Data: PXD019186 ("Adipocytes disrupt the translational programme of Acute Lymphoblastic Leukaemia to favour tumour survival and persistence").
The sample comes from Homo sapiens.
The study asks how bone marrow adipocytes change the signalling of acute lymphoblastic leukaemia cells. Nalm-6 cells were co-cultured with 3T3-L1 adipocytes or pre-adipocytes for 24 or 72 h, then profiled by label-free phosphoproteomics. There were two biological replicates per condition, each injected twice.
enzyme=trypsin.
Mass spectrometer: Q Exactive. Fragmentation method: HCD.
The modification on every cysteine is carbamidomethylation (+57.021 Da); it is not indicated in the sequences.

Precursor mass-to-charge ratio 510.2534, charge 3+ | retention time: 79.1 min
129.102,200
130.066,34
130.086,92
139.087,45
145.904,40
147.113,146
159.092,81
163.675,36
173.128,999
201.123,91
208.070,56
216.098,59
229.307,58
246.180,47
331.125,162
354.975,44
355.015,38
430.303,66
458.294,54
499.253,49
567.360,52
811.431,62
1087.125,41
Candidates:
1) SLTNDWEDHLAVK as its M+1 isotope, probable
Chemical formula: C67H102N18O23
Calculated mass: 1526.7365 Da
Measured neutral mass: 1527.738 Da (M+1 peak)
Order not shown by the fragments: S1-L2, T3-D5, E7-D8, L10-A11
Assigned peaks:
129.102,200 (y1-H2O)
130.066,34 (none)
130.086,92 (y1-NH3)
139.087,45 (none)
145.904,40 (none)
147.113,146 (y1)
159.092,81 (immonium W)
163.675,36 (none)
173.128,999 (a2)
201.123,91 (b2)
208.070,56 (none)
216.098,59 (internal TN)
229.307,58 (none)
246.180,47 (y2)
331.125,162 (internal TND)
354.975,44 (none)
355.015,38 (none)
430.303,66 (y4)
458.294,54 (none)
499.253,49 (y8²⁺)
567.360,52 (y5)
811.431,62 (y7)
1087.125,41 (none)